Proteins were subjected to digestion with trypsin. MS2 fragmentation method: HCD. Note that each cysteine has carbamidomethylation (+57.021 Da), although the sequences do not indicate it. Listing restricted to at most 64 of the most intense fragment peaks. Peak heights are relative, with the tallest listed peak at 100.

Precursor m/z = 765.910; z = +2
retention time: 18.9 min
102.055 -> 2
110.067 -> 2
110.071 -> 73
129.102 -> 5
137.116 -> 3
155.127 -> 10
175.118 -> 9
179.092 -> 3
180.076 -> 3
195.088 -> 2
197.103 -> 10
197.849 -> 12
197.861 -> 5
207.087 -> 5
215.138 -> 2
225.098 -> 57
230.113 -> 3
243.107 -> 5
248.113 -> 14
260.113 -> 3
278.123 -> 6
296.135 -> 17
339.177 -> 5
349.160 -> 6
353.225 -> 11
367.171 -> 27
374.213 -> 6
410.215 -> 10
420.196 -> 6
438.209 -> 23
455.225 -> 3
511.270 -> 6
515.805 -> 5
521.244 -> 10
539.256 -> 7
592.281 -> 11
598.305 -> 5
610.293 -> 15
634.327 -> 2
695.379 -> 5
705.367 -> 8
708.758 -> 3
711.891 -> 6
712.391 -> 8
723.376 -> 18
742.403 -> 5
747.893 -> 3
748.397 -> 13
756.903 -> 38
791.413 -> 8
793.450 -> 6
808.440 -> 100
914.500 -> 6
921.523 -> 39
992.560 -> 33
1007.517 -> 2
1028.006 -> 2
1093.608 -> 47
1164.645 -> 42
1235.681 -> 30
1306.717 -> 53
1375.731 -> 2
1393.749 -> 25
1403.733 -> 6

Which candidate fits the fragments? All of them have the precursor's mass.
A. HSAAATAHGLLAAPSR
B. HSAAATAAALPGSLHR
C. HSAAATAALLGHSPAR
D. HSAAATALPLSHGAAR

The peptide is HSAAATALPLSHGAAR (D).

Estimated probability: 0.99
Fragment ions: imm(H) = 110.071, y1 = 175.118, int(HG) = 195.088, a2 = 197.103, b2-H2O = 207.087, b2 = 225.098, int(SAA) = 230.113, b3-H2O = 278.123, b3 = 296.135, a4 = 339.177, b4-H2O = 349.160, b4 = 367.171, y4 = 374.213, a5 = 410.215, b5-H2O = 420.196, b5 = 438.209, y5 = 511.270, b6-H2O = 521.244, b6 = 539.256, b7-H2O = 592.281, y6 = 598.305, b7 = 610.293, b14-H2O^2 = 634.327, a8 = 695.379, b8-H2O = 705.367, b8 = 723.376, prec-H2O^2 = 756.903, y8-NH3 = 791.413, y8 = 808.440, y9 = 921.523, y10 = 992.560, y11 = 1093.608, y12 = 1164.645, y13 = 1235.681, y14 = 1306.717, y15-H2O = 1375.731, y15 = 1393.749